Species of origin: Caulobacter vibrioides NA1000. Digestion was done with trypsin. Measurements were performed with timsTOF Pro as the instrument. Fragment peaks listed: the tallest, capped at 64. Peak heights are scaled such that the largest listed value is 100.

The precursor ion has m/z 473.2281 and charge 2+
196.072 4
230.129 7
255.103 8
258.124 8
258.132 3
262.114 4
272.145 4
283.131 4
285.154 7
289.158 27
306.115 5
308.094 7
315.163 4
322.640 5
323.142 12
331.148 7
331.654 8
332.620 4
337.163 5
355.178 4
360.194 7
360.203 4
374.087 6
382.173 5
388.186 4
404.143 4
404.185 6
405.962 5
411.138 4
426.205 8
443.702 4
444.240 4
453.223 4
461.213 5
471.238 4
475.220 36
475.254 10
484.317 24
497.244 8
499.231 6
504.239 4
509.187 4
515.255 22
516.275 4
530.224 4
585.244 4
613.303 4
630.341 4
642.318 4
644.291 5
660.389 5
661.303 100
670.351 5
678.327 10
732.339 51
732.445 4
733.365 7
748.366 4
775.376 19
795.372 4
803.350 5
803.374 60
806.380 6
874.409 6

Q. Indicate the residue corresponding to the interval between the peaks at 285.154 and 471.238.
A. Delta = 186.084; match: tryptophan (W) (residue mass 186.079).

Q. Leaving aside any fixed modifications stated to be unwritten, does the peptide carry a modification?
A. No, nothing to report.

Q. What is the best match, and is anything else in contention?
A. AAAAWADNR, confident, 99%

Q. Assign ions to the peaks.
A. internal-AW-CO (230.129); internal-AW (258.124); b4+ (285.154); y2+ (289.158); y5-NH3++ (322.640); y3+ (404.185); b5-H2O+ (453.223); b5+ (471.238); y4+ (475.220); y5+ (661.303); y6+ (732.339); y7+ (803.374); y8+ (874.409)

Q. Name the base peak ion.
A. m/z 661.303 is due to y5+, that is, the last 5 residues (WADNR), charge 1+.